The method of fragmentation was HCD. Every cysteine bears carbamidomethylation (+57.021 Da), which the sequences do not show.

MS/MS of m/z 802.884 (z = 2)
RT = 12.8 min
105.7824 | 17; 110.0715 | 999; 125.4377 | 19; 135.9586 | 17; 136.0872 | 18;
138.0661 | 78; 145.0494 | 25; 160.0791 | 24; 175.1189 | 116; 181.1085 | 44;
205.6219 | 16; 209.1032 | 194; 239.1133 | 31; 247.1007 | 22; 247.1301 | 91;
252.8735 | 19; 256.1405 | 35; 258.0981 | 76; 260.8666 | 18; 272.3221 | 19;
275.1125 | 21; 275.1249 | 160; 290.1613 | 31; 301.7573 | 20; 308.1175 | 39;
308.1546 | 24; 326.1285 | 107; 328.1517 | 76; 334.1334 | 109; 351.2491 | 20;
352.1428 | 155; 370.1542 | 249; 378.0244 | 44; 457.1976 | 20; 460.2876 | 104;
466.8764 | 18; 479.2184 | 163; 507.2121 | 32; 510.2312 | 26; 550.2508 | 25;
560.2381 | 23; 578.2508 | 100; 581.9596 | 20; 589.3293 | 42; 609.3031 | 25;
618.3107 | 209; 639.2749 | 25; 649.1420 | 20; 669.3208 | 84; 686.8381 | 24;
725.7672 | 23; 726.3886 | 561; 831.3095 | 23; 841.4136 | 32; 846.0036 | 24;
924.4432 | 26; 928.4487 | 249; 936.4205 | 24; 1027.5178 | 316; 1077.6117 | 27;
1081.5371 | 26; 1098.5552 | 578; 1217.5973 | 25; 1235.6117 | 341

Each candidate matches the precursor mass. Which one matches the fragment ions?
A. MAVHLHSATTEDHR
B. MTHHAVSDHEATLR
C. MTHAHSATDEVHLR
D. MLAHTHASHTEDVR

B, namely MTHHAVSDHEATLR. The counts of b and y ions that match are 1 for A, 14 for B, 7 for C and 1 for D.

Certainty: 99%
Assignments: 175.1189 -> y1, 460.2876 -> y4, 589.3293 -> y5, 726.3886 -> y6, 841.4136 -> y7, 928.4487 -> y8, 1027.5178 -> y9, 1098.5552 -> y10, 1235.6117 -> y11, 618.3107 -> y11(2+), 686.8381 -> y12(2+), 370.1542 -> b3, 507.2121 -> b4, 578.2508 -> b5, 1217.5973 -> y11-H2O, 609.3031 -> y11-H2O(2+), 352.1428 -> b3-H2O, 560.2381 -> b5-H2O, 479.2184 -> a4, 181.1085 -> HA-CO internal, 209.1032 -> HA internal, 239.1133 -> TH internal, 247.1301 -> HH-CO internal, 275.1249 -> HH internal, 110.0715 -> imm(H)